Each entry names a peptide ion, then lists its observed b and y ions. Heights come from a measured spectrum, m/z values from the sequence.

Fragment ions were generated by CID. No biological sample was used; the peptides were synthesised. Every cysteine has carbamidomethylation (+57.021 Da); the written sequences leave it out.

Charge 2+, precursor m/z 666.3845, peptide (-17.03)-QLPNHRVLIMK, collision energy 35
278.1533 17 y2
322.1761 1 b3
365.1932 6 b6²⁺
391.2374 10 y3
414.7274 18 b7²⁺
448.7786 5 y7²⁺
471.2694 64 b8²⁺
504.3214 7 y4
505.8000 3 y8²⁺
527.8115 100 b9²⁺
554.3264 24 y9²⁺
573.2780 5 b5
593.3317 41 b10²⁺
603.3898 9 y5
610.8685 6 y10²⁺
729.3791 27 b6
759.4910 12 y6
828.4475 20 b7
896.5499 3 y7
941.5316 28 b8
1010.5928 2 y8
1054.6156 61 b9
1107.6455 1 y9
1185.6561 20 b10

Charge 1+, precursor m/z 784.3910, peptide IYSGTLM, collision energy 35
263.1424 3 y2
277.1547 2 b2
364.1867 3 b3
421.2082 4 b4
508.2436 25 y5
522.2559 24 b5
635.3399 100 b6
671.3069 12 y6

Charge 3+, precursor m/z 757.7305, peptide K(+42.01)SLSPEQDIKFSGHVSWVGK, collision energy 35
229.6341 2 b4²⁺
258.1448 8 b2
342.6818 1 b6²⁺
371.2289 7 b3
458.2609 8 b4
489.2820 3 y4
552.2853 3 y10²⁺
555.3137 3 b5
576.3140 6 y5
616.3328 5 y11²⁺
658.3483 1 b11²⁺
672.8748 12 y12²⁺
675.3824 5 y6
684.3563 4 b6
701.8643 3 b12²⁺
730.3750 5 b13²⁺
794.4175 5 y14²⁺
798.9045 3 b14²⁺
812.4149 3 b7
848.4387 3 b15²⁺
858.9388 3 y15²⁺
869.4628 6 y8
891.9547 8 b16²⁺
907.4652 100 y16²⁺
927.4418 7 b8
950.9813 71 y17²⁺
956.4948 5 y9
984.9943 5 b17²⁺
1007.5233 75 y18²⁺
1034.5286 9 b18²⁺
1040.5259 3 b9
1051.0393 28 y19²⁺
1063.0393 3 b19²⁺
1103.5632 6 y10
1168.6208 1 b10
1231.6582 3 y11
1344.7423 2 y12

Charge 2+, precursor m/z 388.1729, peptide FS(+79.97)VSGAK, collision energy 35
147.1128 3 y1
218.1499 2 y2
275.1714 5 y3
315.0740 10 b2
362.2034 13 y4
461.2718 22 y5
558.1960 100 b5
628.2702 11 y6
629.2331 3 b6

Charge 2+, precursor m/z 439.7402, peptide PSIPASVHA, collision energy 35
185.0921 20 b2
227.1139 4 y2
291.1557 2 y6²⁺
298.1761 22 b3
326.1823 3 y3
347.6978 4 y7²⁺
395.2289 18 b4
413.2143 1 y4
484.2514 1 y5
553.2980 2 b6
581.3042 100 y6
652.3665 2 b7
694.3882 10 y7
781.4203 4 y8

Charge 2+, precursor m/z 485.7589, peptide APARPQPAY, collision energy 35
169.0972 6 b2
182.0812 14 y1
240.1343 2 b3
253.1183 1 y2
311.1770 2 b6²⁺
350.1711 35 y3
359.7034 19 b7²⁺
395.2219 100 b8²⁺
396.2354 8 b4
450.2403 13 y8²⁺
493.2881 1 b5
575.2824 5 y5
621.3467 48 b6
731.3835 2 y6
789.4366 19 b8
802.4206 4 y7

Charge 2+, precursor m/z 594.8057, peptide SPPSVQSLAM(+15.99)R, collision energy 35
175.1190 1 y1
185.0921 8 b2
282.1448 4 b3
322.1544 4 y2
369.1768 3 b4
393.1915 14 y3
468.2453 14 b5
502.7633 100 y9²⁺
506.2755 8 y4
551.2897 40 y10²⁺
683.3359 3 b7
721.3661 43 y6
796.4199 9 b8
820.4346 9 y7
867.4570 4 b9
907.4666 14 y8
1004.5193 93 y9
1014.4924 4 b10

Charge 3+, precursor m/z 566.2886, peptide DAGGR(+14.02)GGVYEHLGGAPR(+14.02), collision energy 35
286.1874 2 y2
357.2245 1 y3
361.2088 17 y7²⁺
414.2459 10 y4
424.2065 2 b9²⁺
425.7301 1 y8²⁺
471.2674 100 y5
488.7278 3 b10²⁺
507.2618 1 y9²⁺
528.2525 48 b6
556.7960 49 y10²⁺
584.3515 38 y6
585.2739 15 b7
613.8174 36 y12²⁺
642.3100 8 b13²⁺
670.8207 3 b14²⁺
684.3423 5 b8
706.3393 5 b15²⁺
721.4104 6 y7
755.8973 2 y15²⁺
847.4057 6 b9
850.4530 1 y8
976.4483 23 b10
1113.5072 2 b11

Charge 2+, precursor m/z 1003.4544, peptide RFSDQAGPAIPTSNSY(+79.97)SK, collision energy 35
304.1768 1 b2
391.2088 3 b3
477.1745 2 y3
506.2358 17 b4
564.2065 5 y4
634.2944 5 b5
678.2495 3 y5
686.8109 1 y13²⁺
705.3315 7 b6
750.8401 1 y14²⁺
762.3529 10 b7
765.2815 6 y6
808.3536 2 y15²⁺
851.8696 3 y16²⁺
859.4057 1 b8
866.3292 3 y7
886.8856 1 b16²⁺
925.4038 2 y17²⁺
930.4428 15 b9
963.3819 90 y8
1043.5269 100 b10
1076.4659 8 y9
1140.5796 1 b11
1147.5031 2 y10
1241.6273 5 b12
1244.5559 5 y11
1301.5773 8 y12
1328.6593 1 b13
1372.6144 3 y13
1442.7023 1 b14
1500.6730 4 y14
1529.7343 2 b15
1702.7319 2 y16

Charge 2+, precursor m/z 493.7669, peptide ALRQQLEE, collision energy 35
148.0604 14 y1
185.1284 4 b2
277.1030 22 y2
299.1770 2 b5²⁺
341.2296 17 b3
355.7190 13 b6²⁺
390.1871 13 y3
401.7063 2 y6²⁺
420.2403 100 b7²⁺
458.2484 2 y7²⁺
469.2881 5 b4
518.2457 2 y4
597.3467 26 b5
646.3043 6 y5
710.4308 85 b6
802.4053 13 y6
839.4734 65 b7

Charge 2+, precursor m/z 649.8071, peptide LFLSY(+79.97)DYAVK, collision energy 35
246.1812 1 y2
261.1598 32 b2
317.2183 2 y3
374.2438 10 b3
461.2758 4 b4
480.2816 4 y4
519.7308 68 y8²⁺
593.2650 15 y9²⁺
595.3086 3 y5
704.3055 1 b5
819.3325 3 b6
838.3383 19 y6
925.3703 76 y7
1038.4543 100 y8
1053.4329 3 b8
1152.5013 5 b9
1185.5228 2 y9

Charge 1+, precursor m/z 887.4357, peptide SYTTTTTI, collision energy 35
334.1973 8 y3
352.1503 2 b3
435.2449 22 y4
453.1980 10 b4
536.2926 65 y5
554.2457 22 b5
637.3403 100 y6
655.2933 45 b6
756.3410 60 b7

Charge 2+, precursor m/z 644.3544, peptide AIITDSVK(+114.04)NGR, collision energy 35
185.1284 3 b2
232.1404 4 y2
298.2125 11 b3
346.1833 24 y3
387.7145 2 y6²⁺
399.2602 9 b4
445.2279 6 y7²⁺
495.7518 32 y8²⁺
514.2871 7 b5
528.7878 1 b9²⁺
552.2938 100 y9²⁺
557.2986 2 b10²⁺
588.3212 57 y4
601.3192 7 b6
608.8359 7 y10²⁺
687.3896 16 y5
700.3876 7 b7
774.4217 33 y6
889.4486 35 y7
942.5255 13 b8
990.4963 49 y8
1056.5684 4 b9
1103.5803 14 y9
1113.5898 2 b10

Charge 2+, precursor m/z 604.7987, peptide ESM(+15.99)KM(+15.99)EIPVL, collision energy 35
231.1703 2 y2
328.2231 74 y3
423.2437 1 y7²⁺
441.3072 6 y4
489.7172 30 b8²⁺
492.2122 5 b4
496.7614 5 y8²⁺
539.2514 40 b9²⁺
540.2774 22 y9²⁺
570.3497 4 y5
717.3851 1 y6
768.2903 3 b6
845.4801 6 y7
881.3743 100 b7
978.4271 16 b8
1077.4955 1 b9